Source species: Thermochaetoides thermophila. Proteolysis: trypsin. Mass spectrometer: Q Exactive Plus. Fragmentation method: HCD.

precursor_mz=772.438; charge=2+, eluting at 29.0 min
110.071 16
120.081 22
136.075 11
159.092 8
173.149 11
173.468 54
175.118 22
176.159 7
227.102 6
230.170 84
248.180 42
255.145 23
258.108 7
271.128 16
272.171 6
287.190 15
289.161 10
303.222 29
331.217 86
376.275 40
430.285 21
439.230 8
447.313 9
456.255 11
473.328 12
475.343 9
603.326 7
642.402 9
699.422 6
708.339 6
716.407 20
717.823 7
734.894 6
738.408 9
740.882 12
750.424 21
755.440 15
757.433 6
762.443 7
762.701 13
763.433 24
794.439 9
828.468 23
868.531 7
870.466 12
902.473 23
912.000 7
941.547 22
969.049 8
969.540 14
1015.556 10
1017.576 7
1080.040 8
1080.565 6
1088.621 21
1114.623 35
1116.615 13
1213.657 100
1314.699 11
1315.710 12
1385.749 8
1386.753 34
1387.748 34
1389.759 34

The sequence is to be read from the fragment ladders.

The precursor has m/z 772.438 and charge 2+, which gives a neutral mass of 1542.861 Da.

y ladder as read from the C-terminus, with water plus a proton (19.018) as the base:
y1 175.118: +156.100 = R
y2 272.171: +97.053 = P
y4 456.255: +184.084 = a mass that would fit P + S
y5 603.326: +147.071 = F
y6 716.407: +113.081 = L/I
y? 902.473: +186.066 = a mass that would fit W, or A + D, or E + G
y? 1015.556: +113.083 = L/I
y? 1116.615: +101.059 = T
y? 1213.657: +97.042 = P
Going from the last y ion to the whole peptide (MH+): 330.21 = T with the terminal +229.16

Start at 1.007 (a proton) and follow the b series from the N-terminus:
b1 331.217: +330.210 = T with the terminal +229.16
b? 642.402: +311.185 = a gap that this step does not resolve
b? 699.422: +57.020 = G
b? 828.468: +129.046 = E
b? 941.547: +113.079 = L/I
b? 1088.621: +147.074 = F

Combined: (tmt)-TPTLGELF[184.084 Da]PR. These steps give only the mass of each gap. Read L as L or I.

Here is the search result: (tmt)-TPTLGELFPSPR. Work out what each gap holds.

184.084 = PS (calculated 184.085)
Its calculated mass is 1542.861 Da, and the precursor gives 1542.861.

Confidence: 99%
Peaks accounted for: 120.081 [imm. F]; 175.118 [y1]; 230.170 [whole tag]; 255.145 [y2-17]; 272.171 [y2]; 303.222 [a1]; 331.217 [b1]; 439.230 [y4-17]; 456.255 [y4]; 603.326 [y5]; 642.402 [b4]; 699.422 [b5]; 716.407 [y6]; 763.433 [p-18^2]; 828.468 [b6]; 902.473 [y8]; 941.547 [b7]; 1015.556 [y9]; 1088.621 [b8]; 1116.615 [y10]; 1213.657 [y11]